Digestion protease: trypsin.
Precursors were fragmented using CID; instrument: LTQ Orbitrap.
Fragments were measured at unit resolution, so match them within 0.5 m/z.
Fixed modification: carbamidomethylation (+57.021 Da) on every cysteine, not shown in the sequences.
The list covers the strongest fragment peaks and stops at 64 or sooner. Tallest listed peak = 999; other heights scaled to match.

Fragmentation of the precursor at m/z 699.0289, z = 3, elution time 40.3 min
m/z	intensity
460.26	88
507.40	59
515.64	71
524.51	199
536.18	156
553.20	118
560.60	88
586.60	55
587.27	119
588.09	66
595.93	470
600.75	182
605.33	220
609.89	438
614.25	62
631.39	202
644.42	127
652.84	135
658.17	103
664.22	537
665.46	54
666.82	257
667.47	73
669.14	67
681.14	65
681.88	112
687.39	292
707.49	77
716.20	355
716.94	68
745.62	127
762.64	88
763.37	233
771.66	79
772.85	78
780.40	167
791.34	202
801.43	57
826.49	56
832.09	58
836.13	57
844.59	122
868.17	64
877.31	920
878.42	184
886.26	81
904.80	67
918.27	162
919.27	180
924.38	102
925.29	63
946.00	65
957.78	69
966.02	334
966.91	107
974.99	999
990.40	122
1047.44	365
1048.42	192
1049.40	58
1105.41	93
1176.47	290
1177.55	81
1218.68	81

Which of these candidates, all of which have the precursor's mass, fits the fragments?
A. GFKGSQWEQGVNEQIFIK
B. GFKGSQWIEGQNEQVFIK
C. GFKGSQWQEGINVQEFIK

Candidate C.

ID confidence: very high, 99%
Fragment assignments: 536.18 (y4); 664.22 (y5); 763.37 (y6); 877.31 (y7); 990.40 (y8); 1047.44 (y9); 1176.47 (y10); 652.84 (y11²⁺); 745.62 (y12²⁺); 946.00 (y16²⁺); 605.33 (b6); 791.34 (b7); 919.27 (b8); 460.26 (b8²⁺); 1105.41 (b10); 553.20 (b10²⁺); 609.89 (b11²⁺); 666.82 (b12²⁺); 716.20 (b13²⁺); 780.40 (b14²⁺); 918.27 (b16²⁺); 974.99 (b17²⁺); 600.75 (b11-H2O²⁺); 966.02 (b17-H2O²⁺); 524.51 (y9²⁺ or b9²⁺); 878.42 (y7 iso1); 1177.55 (y10 iso1)